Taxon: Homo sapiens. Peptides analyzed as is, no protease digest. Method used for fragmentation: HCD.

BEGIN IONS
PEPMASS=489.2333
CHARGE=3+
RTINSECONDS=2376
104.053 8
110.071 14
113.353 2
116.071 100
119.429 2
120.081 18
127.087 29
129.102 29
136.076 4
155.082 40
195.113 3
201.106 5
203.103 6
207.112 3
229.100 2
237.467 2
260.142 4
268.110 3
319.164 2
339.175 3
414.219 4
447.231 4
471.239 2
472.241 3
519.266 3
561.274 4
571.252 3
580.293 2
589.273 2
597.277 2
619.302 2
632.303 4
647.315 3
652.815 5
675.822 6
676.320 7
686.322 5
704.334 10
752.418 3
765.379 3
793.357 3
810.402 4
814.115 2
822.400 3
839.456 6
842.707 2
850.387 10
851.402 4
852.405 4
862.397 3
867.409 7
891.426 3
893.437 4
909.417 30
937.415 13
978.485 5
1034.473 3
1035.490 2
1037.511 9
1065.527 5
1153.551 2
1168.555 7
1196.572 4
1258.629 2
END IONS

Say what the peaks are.
imm M at 104.05, y1+ at 116.07, imm F at 120.08, a2+ at 127.09, b2+ at 155.08, int PM-CO at 201.11, y2+ at 203.10, int PM at 229.10, int MK at 260.14, b3-H2O+ at 268.11, b4+ at 414.22, b5+ at 471.24, b7-H2O+ at 597.28, b14++ at 632.30, y7+ at 647.32, b15++ at 675.82, b15++ isotope at 676.32, y8-H2O+ at 686.32, y8+ at 704.33, y9+ at 851.40, y9+ isotope at 852.41, y12-H2O+ at 1034.47

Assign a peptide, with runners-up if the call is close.
GPMKGGSFGGRSSGSP (firm, 99%)

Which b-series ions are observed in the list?
b2, b4, b5, b14 and b15.